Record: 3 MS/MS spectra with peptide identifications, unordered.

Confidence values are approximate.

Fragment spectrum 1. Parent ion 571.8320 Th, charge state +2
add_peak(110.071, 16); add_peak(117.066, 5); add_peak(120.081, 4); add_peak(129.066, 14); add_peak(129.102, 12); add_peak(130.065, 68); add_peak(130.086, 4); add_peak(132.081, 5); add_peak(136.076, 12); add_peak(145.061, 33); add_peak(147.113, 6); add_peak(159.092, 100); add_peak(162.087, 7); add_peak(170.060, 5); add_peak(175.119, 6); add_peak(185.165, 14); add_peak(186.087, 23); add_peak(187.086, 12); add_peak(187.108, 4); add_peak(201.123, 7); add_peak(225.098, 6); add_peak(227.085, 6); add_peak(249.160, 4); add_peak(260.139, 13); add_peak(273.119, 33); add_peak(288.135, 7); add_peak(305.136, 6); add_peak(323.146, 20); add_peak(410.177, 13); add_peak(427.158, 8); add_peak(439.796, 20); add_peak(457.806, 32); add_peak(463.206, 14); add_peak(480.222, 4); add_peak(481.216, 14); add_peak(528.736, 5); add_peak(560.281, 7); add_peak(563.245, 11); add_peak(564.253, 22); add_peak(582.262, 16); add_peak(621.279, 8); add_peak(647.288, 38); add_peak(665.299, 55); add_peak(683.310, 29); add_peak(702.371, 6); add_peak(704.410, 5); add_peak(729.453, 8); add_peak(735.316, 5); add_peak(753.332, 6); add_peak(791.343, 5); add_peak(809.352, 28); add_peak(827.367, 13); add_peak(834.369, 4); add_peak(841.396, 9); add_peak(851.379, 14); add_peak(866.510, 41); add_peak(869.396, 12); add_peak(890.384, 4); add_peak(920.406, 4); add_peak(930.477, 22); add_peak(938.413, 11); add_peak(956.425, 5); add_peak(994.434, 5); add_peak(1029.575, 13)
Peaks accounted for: 147.11 y1 +K; 729.45 y7; 866.51 y8 +H; 1029.58 y9 +Y; 129.10 y1-H2O; 130.09 y1-NH3; 201.12 y2-NH3; 249.16 a2; 110.07 immonium H; 136.08 immonium Y
Likeliest peptide: LYHELVGLAK
Reliability: 90%
Not ruled out: n/a
Chemical formula: C54H87N13O14
Share of listed intensity explained: 13%
Backbone bonds with an ion: 4 of 9

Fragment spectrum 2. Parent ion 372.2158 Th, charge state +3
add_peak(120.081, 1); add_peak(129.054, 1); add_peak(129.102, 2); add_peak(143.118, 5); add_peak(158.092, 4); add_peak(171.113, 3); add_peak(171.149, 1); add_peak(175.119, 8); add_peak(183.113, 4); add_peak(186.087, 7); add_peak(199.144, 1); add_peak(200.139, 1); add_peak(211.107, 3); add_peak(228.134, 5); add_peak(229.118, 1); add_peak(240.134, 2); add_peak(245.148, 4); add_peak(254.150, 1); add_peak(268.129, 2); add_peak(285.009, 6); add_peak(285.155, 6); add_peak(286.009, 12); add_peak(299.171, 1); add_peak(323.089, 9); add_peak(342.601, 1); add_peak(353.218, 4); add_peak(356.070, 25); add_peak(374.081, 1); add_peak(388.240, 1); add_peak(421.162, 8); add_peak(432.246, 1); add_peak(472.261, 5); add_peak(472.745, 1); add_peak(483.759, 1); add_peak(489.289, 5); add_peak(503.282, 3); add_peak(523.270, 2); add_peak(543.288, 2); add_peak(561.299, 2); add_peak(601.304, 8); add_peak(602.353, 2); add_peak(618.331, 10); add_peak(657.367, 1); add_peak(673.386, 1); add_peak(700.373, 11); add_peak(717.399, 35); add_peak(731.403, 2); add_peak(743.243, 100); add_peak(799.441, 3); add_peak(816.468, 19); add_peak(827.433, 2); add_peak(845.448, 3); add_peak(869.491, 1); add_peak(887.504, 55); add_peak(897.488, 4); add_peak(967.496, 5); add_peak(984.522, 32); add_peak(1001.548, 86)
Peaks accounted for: 175.12 y1 +R; 388.24 y3 +GR; 489.29 y4 +T; 245.15 y4^2; 618.33 y5 +E; 717.40 y6 +V; 816.47 y7 +V; 887.50 y8 +A; 1001.55 y9 +N; 228.13 b2 +IN; 299.17 b3 +A; 158.09 y1-NH3; 472.26 y4-NH3; 601.30 y5-NH3; 700.37 y6-NH3; 799.44 y7-NH3; 869.49 y8-H2O; 984.52 y9-NH3; 211.11 b2-NH3; 200.14 a2; 143.12 internal-AV-CO; 171.11 internal-AV; 171.15 internal-VV-CO; 186.09 internal-NA; 199.14 internal-VV; 229.12 internal-VE; 285.16 internal-NAV
Likeliest peptide: INAVVETGRR
Reliability: 99%
Not ruled out: n/a
Chemical formula: C46H83N17O15
Share of listed intensity explained: 61%
Backbone bonds with an ion: 8 of 9

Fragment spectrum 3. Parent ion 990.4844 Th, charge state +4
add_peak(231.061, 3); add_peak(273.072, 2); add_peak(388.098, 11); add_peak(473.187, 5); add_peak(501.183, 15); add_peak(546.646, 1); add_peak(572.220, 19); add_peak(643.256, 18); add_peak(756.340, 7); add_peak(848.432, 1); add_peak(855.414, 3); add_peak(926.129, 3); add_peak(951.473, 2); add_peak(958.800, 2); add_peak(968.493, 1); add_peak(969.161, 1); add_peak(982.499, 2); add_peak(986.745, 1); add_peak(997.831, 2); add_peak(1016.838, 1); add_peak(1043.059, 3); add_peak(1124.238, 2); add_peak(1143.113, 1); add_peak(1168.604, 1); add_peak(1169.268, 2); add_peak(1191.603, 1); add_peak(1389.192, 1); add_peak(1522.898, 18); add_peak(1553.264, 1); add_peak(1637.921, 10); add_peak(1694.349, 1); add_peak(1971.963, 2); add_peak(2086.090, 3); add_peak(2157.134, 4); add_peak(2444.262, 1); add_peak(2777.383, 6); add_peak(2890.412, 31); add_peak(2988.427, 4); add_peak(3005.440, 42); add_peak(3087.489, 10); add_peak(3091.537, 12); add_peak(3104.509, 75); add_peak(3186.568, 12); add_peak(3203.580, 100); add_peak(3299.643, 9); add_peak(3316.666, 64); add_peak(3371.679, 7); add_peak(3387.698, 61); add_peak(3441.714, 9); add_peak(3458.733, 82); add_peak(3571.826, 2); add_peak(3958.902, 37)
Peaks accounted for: 1522.90 y14; 1637.92 y15 +D; 546.65 y15^3; 1043.06 y20^2; 2444.26 y23 +C[+57.0215]KA; 926.13 y27^3; 2890.41 y28 +N; 3005.44 y29 +D; 3104.51 y30 +V; 3203.58 y31 +V; 3316.67 y32 +L; 3387.70 y33 +A; 1694.35 y33^2; 3458.73 y34 +A; 3571.83 y35 +I; 273.07 b2 +[+42.0106]-DD; 388.10 b3 +D; 501.18 b4 +I; 572.22 b5 +A; 643.26 b6 +A; 756.34 b7 +L; 855.41 b8 +V; 2988.43 y29-NH3; 3087.49 y30-NH3; 3186.57 y31-NH3; 3299.64 y32-NH3; 3441.71 y34-NH3; 473.19 a4; 3958.90 parent; 231.06 internal-DD
Likeliest peptide: [+42.0106]-DDDIAALVVDNGSGMC[+57.0215]KAGFAGDDAPRAVFPSIVGRPR
Reliability: 90%
Not ruled out: n/a
Chemical formula: C169H268N50O56S2
Share of listed intensity explained: 92%
Backbone bonds with an ion: 14 of 37

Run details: The sample comes from Homo sapiens. Affinity purification-mass spectrometry of Twin-Strep-tagged PD-1 expressed in Jurkat T cells to define the PD-1 interactome after contact with Raji B cells, with or without PD-L1 and the superantigen SEE. Cells were lysed before or 2 and 5 min after contact, with untagged PD-1 Jurkat cells as specificity controls, in three biological replicates. The runs here are peak lists from data-dependent runs used for spectral library building. Proteolytic enzyme: trypsin. Instrument: Orbitrap Fusion Lumos. Processing: isotope clusters collapsed and converted to charge 1; other peaks left as measured.